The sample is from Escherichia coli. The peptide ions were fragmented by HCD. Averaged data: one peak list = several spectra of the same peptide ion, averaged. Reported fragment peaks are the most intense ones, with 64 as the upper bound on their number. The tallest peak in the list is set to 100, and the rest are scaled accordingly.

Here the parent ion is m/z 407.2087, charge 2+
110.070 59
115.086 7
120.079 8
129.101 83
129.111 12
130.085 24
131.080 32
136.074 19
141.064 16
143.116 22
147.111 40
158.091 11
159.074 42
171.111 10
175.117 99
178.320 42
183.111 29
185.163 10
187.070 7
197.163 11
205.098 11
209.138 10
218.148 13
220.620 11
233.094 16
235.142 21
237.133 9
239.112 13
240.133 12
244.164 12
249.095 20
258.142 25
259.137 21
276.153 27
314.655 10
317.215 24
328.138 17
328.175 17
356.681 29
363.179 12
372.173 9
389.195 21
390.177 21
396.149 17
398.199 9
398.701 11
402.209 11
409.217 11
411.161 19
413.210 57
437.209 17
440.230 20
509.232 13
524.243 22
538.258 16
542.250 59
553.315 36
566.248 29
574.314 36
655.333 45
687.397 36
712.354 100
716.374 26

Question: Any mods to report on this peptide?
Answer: Negative.

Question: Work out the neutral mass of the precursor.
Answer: 812.403 Da, where the mass equals 2 times (m/z − 1.00728).

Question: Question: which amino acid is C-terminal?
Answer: Residue: lysine (K).

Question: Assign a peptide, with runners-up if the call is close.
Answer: TGLEHEK
Conf.: firm

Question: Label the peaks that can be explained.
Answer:
m/z 110.070: Imm-H
m/z 129.101: y1-H2O
m/z 130.085: y1-NH3
m/z 131.080: a2
m/z 141.064: b2-H2O
m/z 143.116: GL-CO internal
m/z 147.111: y1
m/z 159.074: b2
m/z 171.111: GL internal
m/z 244.164: a3
m/z 258.142: y2-H2O
m/z 276.153: y2
m/z 356.681: y6 2+
m/z 396.149: EHE internal
m/z 398.199: p-H2O 2+
m/z 413.210: y3
m/z 437.209: GLEH internal
m/z 509.232: LEHE internal
m/z 524.243: y4-H2O
m/z 538.258: b5
m/z 542.250: y4
m/z 655.333: y5
m/z 712.354: y6